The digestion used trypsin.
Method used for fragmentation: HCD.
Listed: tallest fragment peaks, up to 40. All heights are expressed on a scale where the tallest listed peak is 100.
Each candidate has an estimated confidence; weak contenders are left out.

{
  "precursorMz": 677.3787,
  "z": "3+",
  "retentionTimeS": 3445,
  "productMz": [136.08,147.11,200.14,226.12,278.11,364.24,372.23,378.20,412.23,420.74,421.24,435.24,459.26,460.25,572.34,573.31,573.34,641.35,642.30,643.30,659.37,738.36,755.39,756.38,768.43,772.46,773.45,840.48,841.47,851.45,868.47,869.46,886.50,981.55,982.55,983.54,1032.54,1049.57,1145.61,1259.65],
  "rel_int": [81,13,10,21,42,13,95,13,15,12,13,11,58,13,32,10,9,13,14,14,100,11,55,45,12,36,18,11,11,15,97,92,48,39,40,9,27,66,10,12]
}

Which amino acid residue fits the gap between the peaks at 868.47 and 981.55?
The gap is 113.08, which matches leucine or isoleucine (L/I), residue mass 113.08.

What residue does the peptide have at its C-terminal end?
Lysine [K].

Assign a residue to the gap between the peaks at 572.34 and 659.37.
The gap is 87.03, which matches serine (S), residue mass 87.03.

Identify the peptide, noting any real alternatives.
LIHNYNLIYNLSLSPQK
ID confidence: near certain, 99%

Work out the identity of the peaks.
  659.37 y6+
  868.47 b7+
  372.23 y3+
  136.08 Imm-Y
  1049.57 y9+
  459.26 y4+
  755.39 b6+
  886.50 y8+
  278.11 NY internal
  981.55 b8+
  772.46 y7+
  572.34 y5+
  1032.54 y9-NH3+
  226.12 PQ internal
  851.45 b7-NH3+
  641.35 b5+
  147.11 y1+
  364.24 b3+
  378.20 b6++
  840.48 a7+
  738.36 b6-NH3+

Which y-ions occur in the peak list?
y1, y3, y4, y5, y6, y7, y8 and y9.